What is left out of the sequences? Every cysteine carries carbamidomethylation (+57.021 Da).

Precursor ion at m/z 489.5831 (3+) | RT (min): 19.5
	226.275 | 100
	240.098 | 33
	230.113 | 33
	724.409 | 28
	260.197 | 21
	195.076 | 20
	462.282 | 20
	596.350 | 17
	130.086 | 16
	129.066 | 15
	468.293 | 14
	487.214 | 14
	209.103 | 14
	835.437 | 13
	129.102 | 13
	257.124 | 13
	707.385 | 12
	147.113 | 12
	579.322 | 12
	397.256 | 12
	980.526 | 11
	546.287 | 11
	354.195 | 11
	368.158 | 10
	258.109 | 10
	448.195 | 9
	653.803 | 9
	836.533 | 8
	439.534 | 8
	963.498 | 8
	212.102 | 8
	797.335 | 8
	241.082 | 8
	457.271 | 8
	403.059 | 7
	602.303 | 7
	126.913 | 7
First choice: TQEQQQQQAHIK
Confidence: 99%
Close rivals: n/a
Mods: none | Molecular formula: C60H99N21O22 | Calculated mass: 1465.7274 Da | Error: +0.1 ppm | Intensity explained: 58% | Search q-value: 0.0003 | Source protein: POPLD domain-containing protein (CHLRE_04g214690v5, A0A2K3DTS7) | Precursor neutral mass: 1465.727 Da
Ions assigned: internal-QE-H2O (240.10) | b2 (230.11) | y6 (724.41) | y2 (260.20) | y5 (596.35) | y1-NH3 (130.09) | y4 (468.29) | b4 (487.21) | internal-AH (209.10) | y7-NH3 (835.44) | y1-H2O (129.10) | internal-QQ (257.12) | y6-NH3 (707.39) | y1 (147.11) | y5-NH3 (579.32) | y3 (397.26) | y8 (980.53) | y9-NH3++ (546.29) | y6-NH3++ (354.20) | internal-QE (258.11) | y8-NH3 (963.50) | b2-H2O (212.10)

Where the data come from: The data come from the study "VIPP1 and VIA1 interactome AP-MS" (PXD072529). Species listed for the study: Synechocystis sp. PCC 6803 and Chlamydomonas reinhardtii. Recorded for this sample: extract: co-immunoprecipitation eluate, in-gel trypsin digest. The peptides come from proteins digested with trypsin. Ions fragmented via HCD.